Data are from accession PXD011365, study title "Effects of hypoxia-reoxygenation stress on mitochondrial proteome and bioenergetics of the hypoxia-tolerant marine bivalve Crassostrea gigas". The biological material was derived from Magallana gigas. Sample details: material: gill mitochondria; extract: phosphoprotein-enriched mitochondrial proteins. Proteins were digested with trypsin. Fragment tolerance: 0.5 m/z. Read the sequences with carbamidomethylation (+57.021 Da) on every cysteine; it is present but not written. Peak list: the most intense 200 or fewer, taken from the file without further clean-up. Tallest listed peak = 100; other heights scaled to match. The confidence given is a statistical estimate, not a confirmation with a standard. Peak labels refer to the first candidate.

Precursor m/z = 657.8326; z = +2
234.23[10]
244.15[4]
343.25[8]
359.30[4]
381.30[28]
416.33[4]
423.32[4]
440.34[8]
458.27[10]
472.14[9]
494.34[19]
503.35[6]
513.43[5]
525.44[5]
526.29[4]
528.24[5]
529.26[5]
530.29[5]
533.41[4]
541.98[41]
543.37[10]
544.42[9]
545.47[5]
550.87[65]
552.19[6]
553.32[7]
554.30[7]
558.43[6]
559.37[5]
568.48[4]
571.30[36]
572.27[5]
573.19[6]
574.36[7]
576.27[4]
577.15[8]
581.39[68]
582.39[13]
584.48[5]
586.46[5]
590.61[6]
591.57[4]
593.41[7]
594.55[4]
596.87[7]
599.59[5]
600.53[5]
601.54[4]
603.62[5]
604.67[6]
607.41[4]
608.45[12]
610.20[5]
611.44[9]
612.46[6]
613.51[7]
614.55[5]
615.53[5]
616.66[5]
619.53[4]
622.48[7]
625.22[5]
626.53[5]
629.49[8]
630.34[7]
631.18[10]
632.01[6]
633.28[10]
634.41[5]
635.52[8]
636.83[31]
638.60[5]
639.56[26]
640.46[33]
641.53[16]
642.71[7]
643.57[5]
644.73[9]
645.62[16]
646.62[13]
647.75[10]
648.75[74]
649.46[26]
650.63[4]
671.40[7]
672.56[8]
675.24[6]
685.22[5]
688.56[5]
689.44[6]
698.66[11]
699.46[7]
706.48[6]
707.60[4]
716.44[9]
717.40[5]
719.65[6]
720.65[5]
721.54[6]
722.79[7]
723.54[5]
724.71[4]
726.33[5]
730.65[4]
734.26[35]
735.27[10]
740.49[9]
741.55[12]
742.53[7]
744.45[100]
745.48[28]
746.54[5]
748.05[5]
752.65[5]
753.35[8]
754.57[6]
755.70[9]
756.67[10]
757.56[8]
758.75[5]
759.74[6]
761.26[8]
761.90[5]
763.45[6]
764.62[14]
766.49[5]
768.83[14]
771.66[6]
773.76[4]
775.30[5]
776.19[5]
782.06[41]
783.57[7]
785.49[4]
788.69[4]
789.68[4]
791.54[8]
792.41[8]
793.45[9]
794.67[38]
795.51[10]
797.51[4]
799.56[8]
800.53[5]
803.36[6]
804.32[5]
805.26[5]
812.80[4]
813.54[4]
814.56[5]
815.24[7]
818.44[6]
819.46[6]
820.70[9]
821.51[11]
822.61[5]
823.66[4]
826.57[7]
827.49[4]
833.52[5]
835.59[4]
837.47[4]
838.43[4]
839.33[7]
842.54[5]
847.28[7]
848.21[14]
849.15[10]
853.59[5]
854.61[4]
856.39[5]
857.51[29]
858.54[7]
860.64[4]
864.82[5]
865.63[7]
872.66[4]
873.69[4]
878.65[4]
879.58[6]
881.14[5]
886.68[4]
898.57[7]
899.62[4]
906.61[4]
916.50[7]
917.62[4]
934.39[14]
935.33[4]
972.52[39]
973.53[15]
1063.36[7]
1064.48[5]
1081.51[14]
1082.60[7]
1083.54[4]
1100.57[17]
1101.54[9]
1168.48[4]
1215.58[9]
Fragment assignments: 234.23 is y2 +SK; 381.30 is y3 +F; 494.34 is y4 +L; 581.39 is y5 +S; 744.45 is y6 +Y; 857.51 is y7 +L; 972.52 is y8 +D; 1100.57 is y9 +Q; 550.87 is y9²⁺; 1215.58 is y10 +D; 608.45 is y10²⁺; 343.25 is b3 +VDQ; 458.27 is b4 +D; 571.30 is b5 +L; 734.26 is b6 +Y; 821.51 is b7 +S; 934.39 is b8 +L; 1081.51 is b9 +F; 541.98 is y9-H2O²⁺; 553.32 is b5-H2O; 554.30 is b5-NH3; 716.44 is b6-H2O; 803.36 is b7-H2O; 916.50 is b8-H2O; 648.75 is p-H2O²⁺; 572.27 is b5 iso1; 582.39 is y5 iso1; 735.27 is b6 iso1; 745.48 is y6 iso1; 822.61 is b7 iso1; 858.54 is y7 iso1; 917.62 is b8-H2O iso1; 935.33 is b8 iso1; 973.53 is y8 iso1; 1101.54 is y9 iso1
Suggested sequence: VDQDLYSLFSK
Match confidence: 0.99
Modified residues: none
Error: +0.2 ppm
Protein: G-protein coupled receptors family 3 profile domain-containing protein (A0A8W8K829)
Residues: 89-99
Taxon: Magallana gigas
Observed mass: 1313.651 Da
Stretches of unproven order: S10-K11